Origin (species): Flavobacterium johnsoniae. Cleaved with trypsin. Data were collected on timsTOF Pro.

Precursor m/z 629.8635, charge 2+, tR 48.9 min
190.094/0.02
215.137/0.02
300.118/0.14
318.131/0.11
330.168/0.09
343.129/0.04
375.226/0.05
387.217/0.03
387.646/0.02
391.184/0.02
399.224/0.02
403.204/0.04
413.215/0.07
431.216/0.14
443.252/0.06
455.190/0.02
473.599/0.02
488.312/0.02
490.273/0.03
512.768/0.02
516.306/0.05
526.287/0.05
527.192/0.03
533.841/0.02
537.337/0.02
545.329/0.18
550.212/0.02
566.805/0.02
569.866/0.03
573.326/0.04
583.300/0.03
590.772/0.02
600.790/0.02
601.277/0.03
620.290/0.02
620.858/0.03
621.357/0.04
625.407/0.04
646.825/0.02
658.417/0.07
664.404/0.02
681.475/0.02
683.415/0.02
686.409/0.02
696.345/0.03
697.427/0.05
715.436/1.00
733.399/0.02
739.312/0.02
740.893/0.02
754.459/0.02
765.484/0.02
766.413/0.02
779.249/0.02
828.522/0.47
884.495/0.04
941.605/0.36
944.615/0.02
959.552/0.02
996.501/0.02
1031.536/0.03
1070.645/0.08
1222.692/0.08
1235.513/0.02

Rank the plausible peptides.
TSELLGLGLLDK 99%

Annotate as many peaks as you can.
y3 = 375.226; y4 = 488.312; y5 = 545.329; y6 = 658.417; y7 = 715.436; y8 = 828.522; y9 = 941.605; y10 = 1070.645; b3 = 318.131; b4 = 431.216; y7-H2O = 697.427; b3-H2O = 300.118; b5-H2O = 526.287; prec-H2O²⁺ = 620.858; prec-NH3²⁺ = 621.357; internal SEL = 330.168; internal GLLD = 399.224; internal SELL = 443.252

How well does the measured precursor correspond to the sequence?
The calculated m/z comes out at 629.8663, for an error of -4.4 ppm.

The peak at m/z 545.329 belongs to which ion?
mz=545.329; ion=y5; description=the last 5 residues (GLLDK), charge 1+

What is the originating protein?
Xaa-Pro aminopeptidase (BKM63_04625, A0A1J7CPI7), residues 325 to 336; it is shared, with other genes numbering 1.

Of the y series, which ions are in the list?
y3, y4, y5, y6, y7, y8, y9 and y10.